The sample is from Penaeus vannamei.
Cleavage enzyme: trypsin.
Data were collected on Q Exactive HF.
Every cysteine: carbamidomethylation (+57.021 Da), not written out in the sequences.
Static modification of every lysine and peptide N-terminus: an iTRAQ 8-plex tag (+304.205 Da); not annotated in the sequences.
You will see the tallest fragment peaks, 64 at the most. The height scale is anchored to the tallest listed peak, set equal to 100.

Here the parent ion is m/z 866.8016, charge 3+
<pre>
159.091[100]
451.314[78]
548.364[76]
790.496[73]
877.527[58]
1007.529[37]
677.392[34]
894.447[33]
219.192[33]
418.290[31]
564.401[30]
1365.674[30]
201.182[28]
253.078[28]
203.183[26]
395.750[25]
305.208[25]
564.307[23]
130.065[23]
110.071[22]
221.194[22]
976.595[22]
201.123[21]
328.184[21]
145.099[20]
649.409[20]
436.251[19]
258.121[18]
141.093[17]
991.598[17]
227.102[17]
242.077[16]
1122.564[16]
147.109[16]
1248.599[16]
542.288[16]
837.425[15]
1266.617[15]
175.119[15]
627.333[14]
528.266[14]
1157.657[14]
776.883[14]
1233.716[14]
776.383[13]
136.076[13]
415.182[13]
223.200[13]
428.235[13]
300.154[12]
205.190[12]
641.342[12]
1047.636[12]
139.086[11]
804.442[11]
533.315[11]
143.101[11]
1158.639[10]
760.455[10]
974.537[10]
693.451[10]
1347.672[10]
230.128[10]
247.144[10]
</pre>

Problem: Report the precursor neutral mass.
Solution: Using (m/z − 1.00728) × 3, the mass is 2597.383 Da.

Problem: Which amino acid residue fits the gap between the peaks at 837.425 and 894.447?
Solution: The gap amounts to 57.022; the matching residue is glycine (G) at residue mass 57.021.

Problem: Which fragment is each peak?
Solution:
| m/z | ion |
|---|---|
| 159.091 | imm W |
| 227.102 | int PE |
| 230.128 | int WA-CO |
| 258.121 | int WA |
| 395.750 | y4++ |
| 436.251 | b1 |
| 451.314 | y1 |
| 564.307 | b3 |
| 564.401 | y2 |
| 677.392 | b4 |
| 693.451 | y3 |
| 790.496 | y4 |
| 837.425 | b5 |
| 877.527 | y5 |
| 894.447 | b6 |
| 976.595 | y6 |
| 1007.529 | b7 |
| 1047.636 | y7 |
| 1122.564 | b8 |
| 1233.716 | y8 |
| 1248.599 | b10-H2O |
| 1266.617 | b10 |
| 1347.672 | b11-H2O |
| 1365.674 | b11 |

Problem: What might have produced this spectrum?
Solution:
1) MGAICGLDGSVWAVSPELK (99%)

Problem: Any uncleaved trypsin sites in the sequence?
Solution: No, none.

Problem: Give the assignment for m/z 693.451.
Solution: Peak m/z 693.451 -> y3: the last 3 residues (ELK), charge 1+.

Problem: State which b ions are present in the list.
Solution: b1, b3, b4, b5, b6, b7, b8, b10 and b11.